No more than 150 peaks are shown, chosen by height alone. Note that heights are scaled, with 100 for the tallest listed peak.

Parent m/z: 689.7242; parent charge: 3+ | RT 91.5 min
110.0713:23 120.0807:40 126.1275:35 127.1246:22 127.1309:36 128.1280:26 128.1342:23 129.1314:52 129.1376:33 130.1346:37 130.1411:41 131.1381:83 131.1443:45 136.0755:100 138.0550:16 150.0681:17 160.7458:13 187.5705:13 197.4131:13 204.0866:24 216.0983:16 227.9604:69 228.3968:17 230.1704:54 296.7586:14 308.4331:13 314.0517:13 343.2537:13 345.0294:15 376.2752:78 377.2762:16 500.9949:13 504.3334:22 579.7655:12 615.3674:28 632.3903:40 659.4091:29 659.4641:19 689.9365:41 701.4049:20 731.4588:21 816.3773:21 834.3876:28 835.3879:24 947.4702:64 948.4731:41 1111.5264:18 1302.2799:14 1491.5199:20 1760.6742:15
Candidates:
#1 (tmt)-C(cam)LDDTLYLLVQQK(tmt) [very high]
Chemical formula: C87[13C]8H157N19[15N]2O27S; Calculated mass: 2066.1488 Da; Precursor mass error: +1.0 ppm; Share of listed intensity explained: 65%; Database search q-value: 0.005; From protein: Large ribosomal subunit protein mL46 (mRpL46, Q9W086); Residues: 135-147
Explained peaks:
- tag reporter, 126.1275
- tag reporter, 127.1246
- tag reporter, 127.1309
- tag reporter, 128.1280
- tag reporter, 128.1342
- tag reporter, 129.1314
- tag reporter, 129.1376
- tag reporter, 130.1346
- tag reporter, 130.1411
- tag reporter, 131.1381
- tag reporter, 131.1443
- Y immonium, 136.0755
- tag ion, 230.1704
- y1, 376.2752
- y1 M+1, 377.2762
- y2, 504.3334
- y3-NH3, 615.3674
- y3, 632.3903
- y4, 731.4588
- b5-H2O, 816.3773
- b5, 834.3876
- b5 M+1, 835.3879
- b6, 947.4702
- b6 M+1, 948.4731

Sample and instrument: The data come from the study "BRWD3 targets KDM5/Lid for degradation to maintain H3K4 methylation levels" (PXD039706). Sample origin: Drosophila melanogaster. Recorded for this sample: material: embryos; time: 18-24 h after egg laying; extract: anti-HA immunoprecipitation; mixed conditions: BRWD3-HA IP and Oregon-R control IP, 3 replicates each. Cleavage enzyme: trypsin. The instrument in this experiment was Orbitrap Fusion; ions were fragmented by HCD.